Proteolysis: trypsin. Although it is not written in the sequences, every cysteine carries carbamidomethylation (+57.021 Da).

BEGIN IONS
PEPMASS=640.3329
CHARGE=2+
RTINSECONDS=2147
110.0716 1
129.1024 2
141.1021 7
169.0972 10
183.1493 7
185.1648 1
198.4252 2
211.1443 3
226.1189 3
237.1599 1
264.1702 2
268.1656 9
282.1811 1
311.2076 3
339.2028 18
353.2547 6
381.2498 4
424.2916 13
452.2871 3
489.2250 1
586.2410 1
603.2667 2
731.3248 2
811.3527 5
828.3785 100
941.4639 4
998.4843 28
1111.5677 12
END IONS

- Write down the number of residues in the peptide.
  12 residues in total.

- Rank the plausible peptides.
  APIGIPQNCGPR - confident

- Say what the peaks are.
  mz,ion
489.2250,y4
603.2667,y5 +N
731.3248,y6 +Q
828.3785,y7 +P
941.4639,y8 +I
998.4843,y9 +G
1111.5677,y10 +I
169.0972,b2 +AP
282.1811,b3 +I
339.2028,b4 +G
452.2871,b5 +I
586.2410,y5-NH3
811.3527,y7-NH3
264.1702,b3-H2O
141.1021,a2
311.2076,a4
424.2916,a5
183.1493,int. PI-CO
211.1443,int. PI
226.1189,int. PQ
268.1656,int. PIG
381.2498,int. PIGI

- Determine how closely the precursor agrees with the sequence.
  With a calculated m/z of 640.3324, the error comes to +0.7 ppm.

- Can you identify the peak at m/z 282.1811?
  The ion b3 gives the peak at m/z 282.1811; it corresponds to the first 3 residues (API), charge 1+.